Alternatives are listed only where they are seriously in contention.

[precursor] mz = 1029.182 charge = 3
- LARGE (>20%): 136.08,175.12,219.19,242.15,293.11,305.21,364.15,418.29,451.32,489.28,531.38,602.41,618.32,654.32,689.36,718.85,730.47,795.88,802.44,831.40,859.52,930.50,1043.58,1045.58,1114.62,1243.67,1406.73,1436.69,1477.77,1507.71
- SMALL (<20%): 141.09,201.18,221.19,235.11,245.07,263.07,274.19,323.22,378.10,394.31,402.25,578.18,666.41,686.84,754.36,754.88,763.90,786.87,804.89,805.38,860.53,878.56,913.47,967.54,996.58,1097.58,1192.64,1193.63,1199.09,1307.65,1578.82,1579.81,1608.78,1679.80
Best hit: [iTRAQ8plex]-ILAQEADM[Oxidation]DEATAYEALQLAQ[Deamidated]SQVR (prob. 98%)
Modified residues: an iTRAQ 8-plex tag on the N-terminus, oxidation on M8 and deamidation on Q21; Calculated monoisotopic mass: 3084.5228 Da; Share of listed intensity explained: 76%; Bonds covered: 23 of 24; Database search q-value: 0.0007; Species: Phaeodactylum tricornutum; Order taken from the database: A6-D7
Assignments:
136.08 → immonium Y
175.12 → y1+
235.11 → internal AY
242.15 → internal LQ
245.07 → internal DE
263.07 → internal DM[Oxidation]
274.19 → y2+
293.11 → internal YE
364.15 → internal AYE
378.10 → internal DM[Oxidation]D
402.25 → y3+
418.29 → b1+
489.28 → y4+
531.38 → b2+
602.41 → b3+
618.32 → y5+
689.36 → y6+
730.47 → b4+
802.44 → y7+
859.52 → b5+
913.47 → y8-NH3+
930.50 → y8+
1043.58 → y9+
1045.58 → b7+
1097.58 → y10-NH3+
1114.62 → y10+
1192.64 → b8+
1243.67 → y11+
1307.65 → b9+
1406.73 → y12+
1436.69 → b10+
1477.77 → y13+
1507.71 → b11+
1578.82 → y14+
1579.81 → y14+ isotope
1608.78 → b12+
1679.80 → b13+

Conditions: Sample organism: Phaeodactylum tricornutum. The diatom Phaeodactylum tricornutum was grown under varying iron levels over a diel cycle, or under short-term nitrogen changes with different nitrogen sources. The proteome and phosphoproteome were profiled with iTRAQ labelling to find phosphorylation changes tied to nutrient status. The sample: material: cells. The proteins underwent trypsin digestion. Measured on LTQ Orbitrap Velos.